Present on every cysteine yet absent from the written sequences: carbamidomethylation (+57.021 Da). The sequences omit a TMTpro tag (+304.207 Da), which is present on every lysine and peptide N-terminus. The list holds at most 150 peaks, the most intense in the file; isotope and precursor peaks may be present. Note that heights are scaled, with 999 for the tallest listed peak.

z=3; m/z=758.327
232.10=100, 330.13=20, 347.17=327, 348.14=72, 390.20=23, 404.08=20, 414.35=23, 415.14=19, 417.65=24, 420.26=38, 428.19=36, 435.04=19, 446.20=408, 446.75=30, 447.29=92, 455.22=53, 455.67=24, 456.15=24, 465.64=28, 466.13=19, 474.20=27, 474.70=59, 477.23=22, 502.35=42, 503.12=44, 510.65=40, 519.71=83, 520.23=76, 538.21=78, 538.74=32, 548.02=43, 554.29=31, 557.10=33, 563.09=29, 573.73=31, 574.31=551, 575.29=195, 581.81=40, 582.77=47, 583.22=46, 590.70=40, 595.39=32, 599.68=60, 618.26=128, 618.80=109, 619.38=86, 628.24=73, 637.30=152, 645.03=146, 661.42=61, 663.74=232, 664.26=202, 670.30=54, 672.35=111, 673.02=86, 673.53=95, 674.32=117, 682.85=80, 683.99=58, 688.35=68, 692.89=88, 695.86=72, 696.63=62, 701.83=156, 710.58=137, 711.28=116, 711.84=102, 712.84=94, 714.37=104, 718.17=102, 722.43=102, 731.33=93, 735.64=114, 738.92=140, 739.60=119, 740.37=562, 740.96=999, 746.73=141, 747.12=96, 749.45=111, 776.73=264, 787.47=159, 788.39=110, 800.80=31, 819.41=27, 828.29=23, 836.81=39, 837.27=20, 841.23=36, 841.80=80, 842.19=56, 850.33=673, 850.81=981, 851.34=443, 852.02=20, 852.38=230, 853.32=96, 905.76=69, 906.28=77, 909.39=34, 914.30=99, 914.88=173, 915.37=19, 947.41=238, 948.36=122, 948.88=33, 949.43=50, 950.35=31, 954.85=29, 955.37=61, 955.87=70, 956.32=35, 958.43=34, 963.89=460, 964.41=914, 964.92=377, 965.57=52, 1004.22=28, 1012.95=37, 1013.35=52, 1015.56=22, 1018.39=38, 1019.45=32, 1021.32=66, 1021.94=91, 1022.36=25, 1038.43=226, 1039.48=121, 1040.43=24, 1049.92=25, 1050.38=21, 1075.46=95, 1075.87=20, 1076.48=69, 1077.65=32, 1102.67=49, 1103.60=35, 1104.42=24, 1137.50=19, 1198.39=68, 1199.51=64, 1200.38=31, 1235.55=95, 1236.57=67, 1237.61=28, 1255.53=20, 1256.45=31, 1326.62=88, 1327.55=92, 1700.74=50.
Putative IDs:
- DGCSQGECGACNVQVDGR, probability 99%
PTMs: only the fixed ones; Elemental formula: C80[13C]7H142N28[15N]2O35S3; Theoretical neutral mass: 2271.9592 Da; Explained intensity: 35%; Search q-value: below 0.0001; Stretches of unproven order: S4-Q5
Fragment ions: y2 at 232.10; y3 at 347.17; y4 at 446.20; y5 at 574.31; y7 at 787.47; y8 at 947.41; y9 at 1018.39; y10 at 1075.46; y10 2+ at 538.21; y11 at 1235.55; y11 2+ at 618.26; y12 2+ at 682.85; y13 2+ at 711.28; b1 at 420.26; b2 at 477.23; b3 at 637.30; b6 at 909.39; b7 at 1038.43; b7 2+ at 519.71; b8 at 1198.39; b9 at 1255.53; b9 2+ at 628.24; b10 at 1326.62; b10 2+ at 663.74; b12 2+ at 800.80; b13 2+ at 850.81; b14 2+ at 914.30; b15 2+ at 963.89; b17 2+ at 1049.92; y4-H2O at 428.19; y5 isotope at 575.29; y8 isotope at 948.36; b7 isotope at 1039.48; b8 isotope at 1199.51; y11 isotope at 1236.57; b10 isotope at 1327.55

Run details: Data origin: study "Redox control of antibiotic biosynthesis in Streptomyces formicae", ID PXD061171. Organism of origin: Streptomyces formicae. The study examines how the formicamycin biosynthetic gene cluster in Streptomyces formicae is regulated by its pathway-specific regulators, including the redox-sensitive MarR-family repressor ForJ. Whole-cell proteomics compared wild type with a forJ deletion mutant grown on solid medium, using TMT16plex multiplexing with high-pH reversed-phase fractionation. Experimental condition: material: whole-cell biomass; medium: SFM agar; time: 5 days growth. Digestion of the proteins employed trypsin. Tandem mass spectra were obtained on Orbitrap Eclipse by means of CID fragmentation. The fragment scans are low resolution (about ±0.5 m/z).